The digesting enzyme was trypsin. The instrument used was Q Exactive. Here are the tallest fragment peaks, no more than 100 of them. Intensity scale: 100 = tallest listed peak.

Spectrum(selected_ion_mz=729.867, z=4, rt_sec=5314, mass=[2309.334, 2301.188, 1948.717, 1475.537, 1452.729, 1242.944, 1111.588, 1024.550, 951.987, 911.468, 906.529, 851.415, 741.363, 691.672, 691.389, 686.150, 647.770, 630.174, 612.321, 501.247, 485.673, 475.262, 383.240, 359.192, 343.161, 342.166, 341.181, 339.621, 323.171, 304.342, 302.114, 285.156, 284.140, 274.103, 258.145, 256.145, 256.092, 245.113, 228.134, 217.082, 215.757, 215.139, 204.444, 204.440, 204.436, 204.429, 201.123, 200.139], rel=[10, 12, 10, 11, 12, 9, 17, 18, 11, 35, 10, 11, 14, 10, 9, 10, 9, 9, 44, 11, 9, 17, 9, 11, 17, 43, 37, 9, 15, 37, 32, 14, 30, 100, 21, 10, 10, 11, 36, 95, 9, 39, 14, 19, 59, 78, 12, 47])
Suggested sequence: TDGINLDWVALHEFGHSLGLEHSNVR, 90%
Modifications: none
Formula: C129H194N38O40
Calculated monoisotopic mass: 2915.4315 Da
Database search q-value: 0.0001
Stretches of unproven order: T1-D2, I4-V9, A10-E13, F14-H16, G19-L20, S23-R26
Interpreted peaks: 217.082 = b2+; 256.092 = b3-H2O+; 258.145 = int(SLG); 274.103 = b3+; 285.156 = int(GIN); 343.161 = int(NLD); 475.262 = y4+; 612.321 = y5+; 741.363 = y6+; 851.415 = y15-NH3++; 911.468 = y8+; 951.987 = y17++; 1024.550 = y9+; 1111.588 = y10+; 1452.729 = y13+